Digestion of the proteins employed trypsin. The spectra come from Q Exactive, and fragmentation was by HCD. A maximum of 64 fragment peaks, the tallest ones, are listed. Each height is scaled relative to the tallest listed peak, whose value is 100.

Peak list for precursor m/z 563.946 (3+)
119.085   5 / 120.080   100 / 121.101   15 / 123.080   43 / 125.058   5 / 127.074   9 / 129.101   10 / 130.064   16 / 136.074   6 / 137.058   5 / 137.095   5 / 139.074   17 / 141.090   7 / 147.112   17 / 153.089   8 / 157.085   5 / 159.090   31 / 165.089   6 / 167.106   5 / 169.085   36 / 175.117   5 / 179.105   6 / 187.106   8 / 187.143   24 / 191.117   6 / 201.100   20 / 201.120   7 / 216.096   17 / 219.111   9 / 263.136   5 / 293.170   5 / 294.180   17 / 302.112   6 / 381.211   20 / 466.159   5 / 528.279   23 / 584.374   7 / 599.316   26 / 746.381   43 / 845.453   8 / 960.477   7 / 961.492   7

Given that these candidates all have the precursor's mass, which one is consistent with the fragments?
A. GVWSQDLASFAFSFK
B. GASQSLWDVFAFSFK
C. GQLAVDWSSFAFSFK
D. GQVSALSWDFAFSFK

B fits best.

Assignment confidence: almost certain
Matched peaks: 120.080 = imm(F); 129.101 = y1-18; 147.112 = y1; 159.090 = imm(W); 191.117 = internal-FA-28; 201.120 = internal-SL; 216.096 = b3; 219.111 = internal-FA; 294.180 = y2; 302.112 = internal-WD; 381.211 = y3; 528.279 = y4; 599.316 = y5; 746.381 = y6; 845.453 = y7; 960.477 = y8